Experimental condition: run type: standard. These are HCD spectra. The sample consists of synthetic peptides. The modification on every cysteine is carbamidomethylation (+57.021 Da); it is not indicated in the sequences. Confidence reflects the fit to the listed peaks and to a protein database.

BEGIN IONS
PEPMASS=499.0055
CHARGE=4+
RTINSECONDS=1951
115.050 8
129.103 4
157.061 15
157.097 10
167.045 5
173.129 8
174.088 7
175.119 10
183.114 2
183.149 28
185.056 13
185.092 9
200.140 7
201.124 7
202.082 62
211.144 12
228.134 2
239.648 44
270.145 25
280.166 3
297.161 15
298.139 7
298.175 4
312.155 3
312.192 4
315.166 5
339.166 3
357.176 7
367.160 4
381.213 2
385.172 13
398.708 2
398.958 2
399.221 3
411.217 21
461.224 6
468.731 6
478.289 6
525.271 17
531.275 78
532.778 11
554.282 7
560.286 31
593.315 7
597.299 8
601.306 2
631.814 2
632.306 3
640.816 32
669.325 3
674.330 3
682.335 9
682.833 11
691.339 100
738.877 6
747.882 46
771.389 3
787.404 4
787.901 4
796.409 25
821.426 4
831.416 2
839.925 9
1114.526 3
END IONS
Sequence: SNISPLTSEKDLDDFRR
Posterior probability: 99%
Close rivals: n/a
Modified residues: none
Formula: C84H137N25O31
Theoretical neutral mass: 1991.9912 Da
Intensity explained: 86%
Neutral mass: 1991.993 Da
Order taken from the database: S1-N2, L12-D13, F15-R16
Peak annotations:
int(SP-CO)	157.097
int(IS-CO)	173.129
a2	174.088
y1	175.119
int(IS-H2O)	183.114
int(PL-CO)	183.149
b2-NH3	185.056
int(SP)	185.092
int(NI-CO)	200.140
int(IS)	201.124
b2	202.082
int(PL)	211.144
int(NI)	228.134
y3^2+	239.648
int(ISP-H2O)	280.166
y4^2+	297.161
b3-NH3	298.139
int(ISP)	298.175
int(PLT)	312.192
b3	315.166
b4-NH3	385.172
int(SPLT)	399.221
y6^2+	411.217
y11^3+	461.224
y7^2+	468.731
y3	478.289
y13^3+	531.275
y8^2+	532.778
y14^3+	560.286
y4	593.315
y9^2+	597.299
y10-H2O^2+	631.814
y10-NH3^2+	632.306
y10^2+	640.816
y11-H2O^2+	682.335
y11-H2O^2+ M+1	682.833
y11^2+	691.339
y12-H2O^2+	738.877
y12^2+	747.882
y13-H2O^2+	787.404
y13-NH3^2+	787.901
y13^2+	796.409
y6	821.426
y14-NH3^2+	831.416
y14^2+	839.925